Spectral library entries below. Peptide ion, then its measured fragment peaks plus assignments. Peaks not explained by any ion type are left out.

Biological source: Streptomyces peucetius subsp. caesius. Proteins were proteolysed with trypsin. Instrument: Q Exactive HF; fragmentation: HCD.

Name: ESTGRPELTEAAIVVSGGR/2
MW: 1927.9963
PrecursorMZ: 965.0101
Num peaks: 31
157.1084 8 y1-H2O
158.0928 12 y1-NH3
175.1195 21 y1
227.1014 6 int. PE
232.1418 18 y2
272.1352 6 y3-NH3
340.1873 8 int. PEL
359.1684 16 y4-NH3
376.1947 14 y4
475.2632 9 y5
531.2523 40 b5
574.3299 13 y6
586.2820 13 b11 2+
621.8033 17 b12 2+
678.3487 8 b13 2+
687.4216 7 y7
757.3521 13 b7
829.4886 24 y9
900.4832 25 y18 2+
956.0029 100 p-H2O 2+
958.5248 8 y10
1059.5774 12 y11
1100.5145 10 b10
1172.6644 26 y12
1242.6050 14 b12
1301.7141 6 y13
1355.6765 13 b13
1398.7594 79 y14
1426.7487 7 a14
1454.7278 11 b14
1754.9060 6 b18
Chance of being right: 99%

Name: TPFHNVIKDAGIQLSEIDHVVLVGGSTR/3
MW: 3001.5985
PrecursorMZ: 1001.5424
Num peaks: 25
242.1511 15 int. IQ
328.1653 14 b3-H2O
477.2410 59 y5
483.2339 15 b4
576.3051 30 y6
597.2854 16 b5
689.3911 37 y7
696.3434 31 b6
711.3703 19 b13 2+
788.4623 100 y8
809.4312 25 b7
875.9639 11 b16 2+
887.5295 45 y9
940.5132 14 y18 2+
995.8643 24 p-NH3 3+
1024.6007 51 y10
1033.5477 13 y20 2+
1034.5233 13 b9-H2O
1058.5437 16 b19 2+
1108.0675 15 b20 2+
1139.6276 55 y11
1203.6610 14 y23 2+
1252.6895 28 y12
1381.7338 19 y13
1468.7629 36 y14
Chance of being right: 99%

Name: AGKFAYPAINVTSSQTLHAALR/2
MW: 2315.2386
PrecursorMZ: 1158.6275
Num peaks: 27
175.1194 9 y1
186.1240 8 int. GK
219.1136 4 int. FA
257.1620 7 b3
359.2392 5 y3
382.1765 7 int. FAY
386.2180 12 b4-H2O
396.2237 5 int. PAIN
404.2288 12 b4
447.2736 6 a5
475.2668 20 b5
567.3359 8 y5
610.3309 12 a6
620.3218 6 b6-H2O
638.3306 43 b6
996.5629 4 y9
1083.5848 8 y10
1184.6376 17 y11
1283.7023 5 y12
1284.7128 5 y12 isotope
1397.7734 22 y13
1510.8090 6 y14
1661.8987 6 y16-NH3
1678.9238 100 y16
1841.9757 14 y17
1913.0327 6 y18
2060.1025 6 y19
Chance of being right: 99%